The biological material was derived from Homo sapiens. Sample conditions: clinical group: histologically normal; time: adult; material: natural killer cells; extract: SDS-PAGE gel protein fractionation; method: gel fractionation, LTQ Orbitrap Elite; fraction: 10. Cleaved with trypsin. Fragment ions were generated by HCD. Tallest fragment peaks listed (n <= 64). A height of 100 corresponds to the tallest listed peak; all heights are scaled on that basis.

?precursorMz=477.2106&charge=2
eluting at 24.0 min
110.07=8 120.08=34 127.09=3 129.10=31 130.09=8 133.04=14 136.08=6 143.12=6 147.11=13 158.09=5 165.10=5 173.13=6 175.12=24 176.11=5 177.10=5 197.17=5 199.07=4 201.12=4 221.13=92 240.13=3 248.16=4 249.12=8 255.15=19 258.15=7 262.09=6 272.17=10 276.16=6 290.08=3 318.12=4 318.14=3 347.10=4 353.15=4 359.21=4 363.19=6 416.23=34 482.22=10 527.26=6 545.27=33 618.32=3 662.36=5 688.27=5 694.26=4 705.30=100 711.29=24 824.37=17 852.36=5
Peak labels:
  175.12 y1 +R
  272.17 y2 +P
  359.21 y3 +S
  416.23 y4 +G
  545.27 y5 +E
  705.30 y6 +C(+57.02)
  353.15 y6^2
  852.36 y7 +F
  249.12 b2 +TF
  158.09 y1-NH3
  255.15 y2-NH3
  527.26 y5-H2O
  688.27 y6-NH3
  221.13 a2
  262.09 C(+57.02)E-CO internal
  290.08 C(+57.02)E internal
  347.10 C(+57.02)EG internal
  120.08 immonium F
  133.04 immonium C(cam)
Matches:
1) TFC(+57.02)EGSPR	secure, 99%
Theoretical neutral mass: 952.4073 Da; Error: -0.6 ppm; Cleavages seen: 7 of 7; Measured neutral mass: 952.407 Da